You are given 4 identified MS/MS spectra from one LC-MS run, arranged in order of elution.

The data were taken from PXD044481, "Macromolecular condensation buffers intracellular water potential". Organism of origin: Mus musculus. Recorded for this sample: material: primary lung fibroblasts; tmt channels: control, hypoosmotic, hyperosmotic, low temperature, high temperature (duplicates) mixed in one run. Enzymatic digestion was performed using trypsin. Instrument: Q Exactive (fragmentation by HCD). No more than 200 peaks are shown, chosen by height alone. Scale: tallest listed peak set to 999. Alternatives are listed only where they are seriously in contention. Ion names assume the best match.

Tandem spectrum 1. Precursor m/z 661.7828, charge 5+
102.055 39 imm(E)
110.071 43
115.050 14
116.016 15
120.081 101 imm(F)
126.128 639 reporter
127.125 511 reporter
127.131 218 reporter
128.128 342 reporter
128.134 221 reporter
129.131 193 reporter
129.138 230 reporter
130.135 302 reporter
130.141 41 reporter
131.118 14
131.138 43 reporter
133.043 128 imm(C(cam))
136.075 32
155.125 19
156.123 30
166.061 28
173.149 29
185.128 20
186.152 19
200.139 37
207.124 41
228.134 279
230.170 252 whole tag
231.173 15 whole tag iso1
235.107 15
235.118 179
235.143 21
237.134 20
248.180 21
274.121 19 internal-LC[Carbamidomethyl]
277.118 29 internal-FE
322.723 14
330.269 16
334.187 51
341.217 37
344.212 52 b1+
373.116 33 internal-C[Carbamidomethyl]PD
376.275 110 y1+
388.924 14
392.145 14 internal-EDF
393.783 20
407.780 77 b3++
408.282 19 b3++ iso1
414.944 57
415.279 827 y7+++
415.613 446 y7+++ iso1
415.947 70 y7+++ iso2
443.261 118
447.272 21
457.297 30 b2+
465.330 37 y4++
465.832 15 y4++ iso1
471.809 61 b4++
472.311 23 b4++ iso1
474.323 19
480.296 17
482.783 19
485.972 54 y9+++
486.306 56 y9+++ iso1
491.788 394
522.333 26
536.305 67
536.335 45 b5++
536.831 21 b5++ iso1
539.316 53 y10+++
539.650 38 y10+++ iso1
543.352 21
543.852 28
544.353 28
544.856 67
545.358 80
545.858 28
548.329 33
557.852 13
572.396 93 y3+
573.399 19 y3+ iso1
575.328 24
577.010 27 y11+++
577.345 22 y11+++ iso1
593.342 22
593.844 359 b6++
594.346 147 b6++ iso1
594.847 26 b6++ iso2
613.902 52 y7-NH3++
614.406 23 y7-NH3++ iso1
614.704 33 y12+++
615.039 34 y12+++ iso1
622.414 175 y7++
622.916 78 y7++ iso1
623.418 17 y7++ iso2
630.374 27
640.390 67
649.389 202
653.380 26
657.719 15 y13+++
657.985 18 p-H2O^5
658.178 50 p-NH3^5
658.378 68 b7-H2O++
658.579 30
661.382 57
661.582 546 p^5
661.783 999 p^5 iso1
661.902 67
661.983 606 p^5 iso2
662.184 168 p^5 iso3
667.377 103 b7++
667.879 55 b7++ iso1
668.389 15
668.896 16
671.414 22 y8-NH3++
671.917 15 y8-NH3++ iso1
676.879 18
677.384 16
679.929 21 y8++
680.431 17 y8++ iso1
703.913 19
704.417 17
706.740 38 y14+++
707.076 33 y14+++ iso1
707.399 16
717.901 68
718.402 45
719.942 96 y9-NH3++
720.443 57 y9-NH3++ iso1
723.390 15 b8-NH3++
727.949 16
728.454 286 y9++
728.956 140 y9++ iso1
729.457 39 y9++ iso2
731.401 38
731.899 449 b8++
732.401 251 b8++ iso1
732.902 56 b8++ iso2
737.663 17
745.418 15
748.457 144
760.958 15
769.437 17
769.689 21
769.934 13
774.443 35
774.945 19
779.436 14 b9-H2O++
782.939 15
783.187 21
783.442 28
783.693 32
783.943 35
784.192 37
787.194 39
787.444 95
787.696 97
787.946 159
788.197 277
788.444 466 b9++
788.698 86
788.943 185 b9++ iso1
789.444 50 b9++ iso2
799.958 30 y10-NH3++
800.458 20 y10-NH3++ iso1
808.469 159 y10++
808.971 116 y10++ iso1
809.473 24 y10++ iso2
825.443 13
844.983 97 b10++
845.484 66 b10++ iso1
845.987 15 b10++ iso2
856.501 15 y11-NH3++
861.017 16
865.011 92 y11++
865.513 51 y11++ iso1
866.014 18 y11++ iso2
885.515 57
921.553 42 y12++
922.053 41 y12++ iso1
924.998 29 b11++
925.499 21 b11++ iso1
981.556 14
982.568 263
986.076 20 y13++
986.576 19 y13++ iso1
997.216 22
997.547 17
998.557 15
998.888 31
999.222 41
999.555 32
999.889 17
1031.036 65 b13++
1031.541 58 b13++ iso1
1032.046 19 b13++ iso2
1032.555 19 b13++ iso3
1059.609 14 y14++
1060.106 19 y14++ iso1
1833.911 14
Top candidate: [TMT6plex]-NLK[TMT6plex]QEDFELLC[Carbamidomethyl]PDGTRK[TMT6plex]PVK[TMT6plex] via the M+1 peak
Assignment confidence: 99%
Not ruled out: nothing close
Modified residues: a TMT 6/10/11-plex tag on the N-terminus, a TMT 6/10/11-plex tag on K3, carbamidomethylation on C11, a TMT 6/10/11-plex tag on K17 and a TMT 6/10/11-plex tag on K20; Calculated mass: 3302.8832 Da; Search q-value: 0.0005

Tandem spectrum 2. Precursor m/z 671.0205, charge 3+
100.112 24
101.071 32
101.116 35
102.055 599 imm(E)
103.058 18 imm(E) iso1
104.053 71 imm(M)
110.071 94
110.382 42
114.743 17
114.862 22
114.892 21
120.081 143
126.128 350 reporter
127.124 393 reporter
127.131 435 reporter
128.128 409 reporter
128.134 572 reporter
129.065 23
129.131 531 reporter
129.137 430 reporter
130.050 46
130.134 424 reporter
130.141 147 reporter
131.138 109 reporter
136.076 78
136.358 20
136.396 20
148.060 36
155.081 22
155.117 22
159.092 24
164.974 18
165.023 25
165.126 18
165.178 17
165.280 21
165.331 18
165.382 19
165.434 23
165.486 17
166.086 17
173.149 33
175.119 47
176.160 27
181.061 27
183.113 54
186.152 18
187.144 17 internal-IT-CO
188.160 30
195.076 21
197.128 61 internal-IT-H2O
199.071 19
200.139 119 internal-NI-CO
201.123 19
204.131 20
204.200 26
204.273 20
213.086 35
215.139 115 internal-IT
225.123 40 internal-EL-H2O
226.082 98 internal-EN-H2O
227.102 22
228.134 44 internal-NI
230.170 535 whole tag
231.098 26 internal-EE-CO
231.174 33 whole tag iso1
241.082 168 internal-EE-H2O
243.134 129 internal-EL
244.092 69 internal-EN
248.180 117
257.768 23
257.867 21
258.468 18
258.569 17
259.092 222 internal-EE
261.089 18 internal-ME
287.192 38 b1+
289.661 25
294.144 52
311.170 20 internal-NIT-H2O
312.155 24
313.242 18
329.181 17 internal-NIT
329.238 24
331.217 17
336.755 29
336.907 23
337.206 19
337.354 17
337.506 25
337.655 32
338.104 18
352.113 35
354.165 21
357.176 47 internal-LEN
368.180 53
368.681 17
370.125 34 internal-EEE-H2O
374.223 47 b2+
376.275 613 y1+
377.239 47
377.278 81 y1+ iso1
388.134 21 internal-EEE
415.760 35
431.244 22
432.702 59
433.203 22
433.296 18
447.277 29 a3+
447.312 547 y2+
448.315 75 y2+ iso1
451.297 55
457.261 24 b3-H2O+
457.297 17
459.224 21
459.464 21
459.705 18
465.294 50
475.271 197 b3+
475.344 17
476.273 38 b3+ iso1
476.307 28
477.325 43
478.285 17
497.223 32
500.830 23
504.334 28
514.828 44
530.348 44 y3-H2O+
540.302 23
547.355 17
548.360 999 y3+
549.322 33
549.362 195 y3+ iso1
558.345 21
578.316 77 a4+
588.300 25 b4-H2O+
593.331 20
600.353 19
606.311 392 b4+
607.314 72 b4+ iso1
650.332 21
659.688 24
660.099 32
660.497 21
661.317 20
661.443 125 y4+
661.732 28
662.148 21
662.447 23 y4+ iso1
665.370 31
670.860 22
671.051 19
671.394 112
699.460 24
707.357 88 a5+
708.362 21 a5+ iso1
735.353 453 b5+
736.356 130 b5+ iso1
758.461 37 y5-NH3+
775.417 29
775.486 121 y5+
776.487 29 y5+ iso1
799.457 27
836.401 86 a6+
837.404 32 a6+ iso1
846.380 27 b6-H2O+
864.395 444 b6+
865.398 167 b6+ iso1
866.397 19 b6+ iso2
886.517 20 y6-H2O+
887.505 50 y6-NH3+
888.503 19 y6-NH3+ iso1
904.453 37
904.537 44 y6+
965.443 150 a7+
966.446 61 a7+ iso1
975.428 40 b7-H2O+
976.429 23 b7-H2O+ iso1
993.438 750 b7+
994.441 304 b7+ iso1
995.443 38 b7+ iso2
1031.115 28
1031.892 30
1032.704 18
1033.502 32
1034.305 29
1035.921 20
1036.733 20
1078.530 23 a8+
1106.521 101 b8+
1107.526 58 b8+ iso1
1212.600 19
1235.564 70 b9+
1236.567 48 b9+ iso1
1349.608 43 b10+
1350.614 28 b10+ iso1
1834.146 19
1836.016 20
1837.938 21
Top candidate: [TMT6plex]-GSTMEEELENITAK[TMT6plex] via the M+1 peak
Assignment confidence: 99%
Not ruled out: nothing close
Modified residues: a TMT 6/10/11-plex tag on the N-terminus and a TMT 6/10/11-plex tag on K14; Calculated mass: 2009.0393 Da; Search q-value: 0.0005

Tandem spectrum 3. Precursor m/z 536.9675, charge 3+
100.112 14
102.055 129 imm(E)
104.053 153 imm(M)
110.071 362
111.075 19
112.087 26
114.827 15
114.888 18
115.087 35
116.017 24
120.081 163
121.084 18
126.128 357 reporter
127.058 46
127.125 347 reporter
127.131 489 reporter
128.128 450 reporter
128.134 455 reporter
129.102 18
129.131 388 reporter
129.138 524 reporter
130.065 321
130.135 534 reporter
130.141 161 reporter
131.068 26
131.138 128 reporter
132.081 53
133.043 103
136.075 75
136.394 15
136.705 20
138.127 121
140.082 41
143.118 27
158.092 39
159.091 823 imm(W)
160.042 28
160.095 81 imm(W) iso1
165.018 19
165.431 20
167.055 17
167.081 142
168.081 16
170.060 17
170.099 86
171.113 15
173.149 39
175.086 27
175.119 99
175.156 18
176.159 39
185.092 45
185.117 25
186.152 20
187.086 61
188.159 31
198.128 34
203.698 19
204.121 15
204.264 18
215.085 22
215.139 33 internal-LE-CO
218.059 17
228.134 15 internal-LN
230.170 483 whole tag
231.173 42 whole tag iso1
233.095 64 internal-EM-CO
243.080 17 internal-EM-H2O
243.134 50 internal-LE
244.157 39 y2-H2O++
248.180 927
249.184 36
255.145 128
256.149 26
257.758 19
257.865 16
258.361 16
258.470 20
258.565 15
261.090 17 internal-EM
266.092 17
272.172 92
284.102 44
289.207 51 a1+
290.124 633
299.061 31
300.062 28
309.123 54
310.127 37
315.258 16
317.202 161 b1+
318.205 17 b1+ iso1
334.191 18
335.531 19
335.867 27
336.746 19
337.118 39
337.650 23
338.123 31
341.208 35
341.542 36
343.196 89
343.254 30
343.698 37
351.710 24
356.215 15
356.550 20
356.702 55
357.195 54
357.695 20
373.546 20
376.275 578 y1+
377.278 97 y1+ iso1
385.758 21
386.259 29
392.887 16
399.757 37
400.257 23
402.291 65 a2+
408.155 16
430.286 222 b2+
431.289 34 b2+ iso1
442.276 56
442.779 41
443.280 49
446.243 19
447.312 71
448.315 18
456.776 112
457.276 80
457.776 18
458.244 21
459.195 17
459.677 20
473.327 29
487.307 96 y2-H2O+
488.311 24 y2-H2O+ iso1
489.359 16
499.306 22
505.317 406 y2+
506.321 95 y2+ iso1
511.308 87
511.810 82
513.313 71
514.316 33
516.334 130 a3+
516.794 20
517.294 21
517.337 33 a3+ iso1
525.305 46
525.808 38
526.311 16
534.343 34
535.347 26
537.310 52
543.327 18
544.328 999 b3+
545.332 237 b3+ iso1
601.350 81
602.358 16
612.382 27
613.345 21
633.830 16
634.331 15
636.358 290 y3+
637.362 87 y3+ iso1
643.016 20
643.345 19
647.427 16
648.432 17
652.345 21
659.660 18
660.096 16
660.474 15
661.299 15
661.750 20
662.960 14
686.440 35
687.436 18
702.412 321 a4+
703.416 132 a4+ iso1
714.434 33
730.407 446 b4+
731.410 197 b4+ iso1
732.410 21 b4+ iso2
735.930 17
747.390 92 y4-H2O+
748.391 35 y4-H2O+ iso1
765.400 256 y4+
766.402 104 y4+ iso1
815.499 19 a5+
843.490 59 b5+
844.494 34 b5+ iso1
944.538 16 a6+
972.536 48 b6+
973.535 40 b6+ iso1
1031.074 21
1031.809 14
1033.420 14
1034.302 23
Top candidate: [TMT6plex]-SLNWLEMEK[TMT6plex] via the M+1 peak
Assignment confidence: 99%
Not ruled out: nothing close
Modified residues: a TMT 6/10/11-plex tag on the N-terminus and a TMT 6/10/11-plex tag on K9; Calculated mass: 1606.8795 Da; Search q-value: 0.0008

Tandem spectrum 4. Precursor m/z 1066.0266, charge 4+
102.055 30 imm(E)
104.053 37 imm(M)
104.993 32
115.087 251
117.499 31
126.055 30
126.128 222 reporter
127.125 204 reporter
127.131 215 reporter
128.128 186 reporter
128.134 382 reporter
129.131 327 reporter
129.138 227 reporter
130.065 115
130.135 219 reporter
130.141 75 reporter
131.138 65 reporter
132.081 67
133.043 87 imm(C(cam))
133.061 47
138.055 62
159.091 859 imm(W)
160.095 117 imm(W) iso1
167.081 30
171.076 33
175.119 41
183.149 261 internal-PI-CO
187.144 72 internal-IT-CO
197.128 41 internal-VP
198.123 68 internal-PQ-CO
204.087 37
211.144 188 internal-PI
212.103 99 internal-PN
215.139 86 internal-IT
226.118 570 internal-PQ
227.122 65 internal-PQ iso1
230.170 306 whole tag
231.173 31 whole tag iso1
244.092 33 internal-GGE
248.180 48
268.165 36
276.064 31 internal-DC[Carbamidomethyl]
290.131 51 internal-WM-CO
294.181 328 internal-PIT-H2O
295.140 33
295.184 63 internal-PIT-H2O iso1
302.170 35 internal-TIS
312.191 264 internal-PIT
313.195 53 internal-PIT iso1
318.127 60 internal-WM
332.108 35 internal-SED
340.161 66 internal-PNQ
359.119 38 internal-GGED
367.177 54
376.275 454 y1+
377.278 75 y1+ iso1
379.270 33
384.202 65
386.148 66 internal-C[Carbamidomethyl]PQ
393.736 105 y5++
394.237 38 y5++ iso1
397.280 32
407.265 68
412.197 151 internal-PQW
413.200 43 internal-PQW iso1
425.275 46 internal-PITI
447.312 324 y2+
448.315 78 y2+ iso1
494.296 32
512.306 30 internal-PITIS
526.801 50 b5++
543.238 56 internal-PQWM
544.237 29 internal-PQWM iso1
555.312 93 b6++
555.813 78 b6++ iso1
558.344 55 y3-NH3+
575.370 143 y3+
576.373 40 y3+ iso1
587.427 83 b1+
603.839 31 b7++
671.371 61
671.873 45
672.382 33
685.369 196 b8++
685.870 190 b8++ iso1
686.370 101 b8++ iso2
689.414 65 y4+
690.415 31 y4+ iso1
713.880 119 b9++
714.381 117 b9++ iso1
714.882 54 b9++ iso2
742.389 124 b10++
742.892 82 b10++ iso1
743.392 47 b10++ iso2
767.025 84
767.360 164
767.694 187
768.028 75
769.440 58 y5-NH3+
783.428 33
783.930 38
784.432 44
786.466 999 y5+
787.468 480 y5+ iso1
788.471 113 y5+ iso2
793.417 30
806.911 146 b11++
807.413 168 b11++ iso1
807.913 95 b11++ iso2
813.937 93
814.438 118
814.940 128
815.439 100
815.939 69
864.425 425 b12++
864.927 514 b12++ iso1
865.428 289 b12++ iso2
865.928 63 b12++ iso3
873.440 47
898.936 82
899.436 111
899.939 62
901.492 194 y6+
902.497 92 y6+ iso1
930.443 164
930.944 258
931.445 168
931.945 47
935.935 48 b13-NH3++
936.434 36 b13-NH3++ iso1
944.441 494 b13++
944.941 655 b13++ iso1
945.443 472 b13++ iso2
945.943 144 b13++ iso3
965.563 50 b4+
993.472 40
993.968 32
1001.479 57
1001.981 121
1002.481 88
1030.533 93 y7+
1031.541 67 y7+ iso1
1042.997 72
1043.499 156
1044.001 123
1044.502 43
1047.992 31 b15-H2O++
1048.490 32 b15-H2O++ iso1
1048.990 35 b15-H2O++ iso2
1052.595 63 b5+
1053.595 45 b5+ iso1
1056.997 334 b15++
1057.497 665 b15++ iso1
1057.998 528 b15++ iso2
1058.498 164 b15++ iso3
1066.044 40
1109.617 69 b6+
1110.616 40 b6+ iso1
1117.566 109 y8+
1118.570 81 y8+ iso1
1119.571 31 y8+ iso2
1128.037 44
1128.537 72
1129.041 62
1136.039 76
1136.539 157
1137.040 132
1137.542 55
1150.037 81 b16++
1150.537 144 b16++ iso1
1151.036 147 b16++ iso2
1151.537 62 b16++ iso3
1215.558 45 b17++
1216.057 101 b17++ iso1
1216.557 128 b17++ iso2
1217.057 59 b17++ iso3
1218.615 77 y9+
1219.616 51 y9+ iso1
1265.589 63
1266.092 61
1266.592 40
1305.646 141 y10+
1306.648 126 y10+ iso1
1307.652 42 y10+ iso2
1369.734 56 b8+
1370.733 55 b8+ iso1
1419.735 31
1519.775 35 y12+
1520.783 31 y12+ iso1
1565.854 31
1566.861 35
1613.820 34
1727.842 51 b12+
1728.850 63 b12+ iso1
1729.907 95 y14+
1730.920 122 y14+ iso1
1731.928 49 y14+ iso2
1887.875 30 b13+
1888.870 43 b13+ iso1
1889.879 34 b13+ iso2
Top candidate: [TMT6plex]-K[TMT6plex]FC[Carbamidomethyl]ASGPYGGEDC[Carbamidomethyl]PQWMVPITISTSEDPNQAK[TMT6plex] via the M+3 peak
Assignment confidence: 95%
Not ruled out: nothing close
Modified residues: a TMT 6/10/11-plex tag on the N-terminus, a TMT 6/10/11-plex tag on K1, carbamidomethylation on C3, carbamidomethylation on C13 and a TMT 6/10/11-plex tag on K32; Calculated mass: 4257.0789 Da; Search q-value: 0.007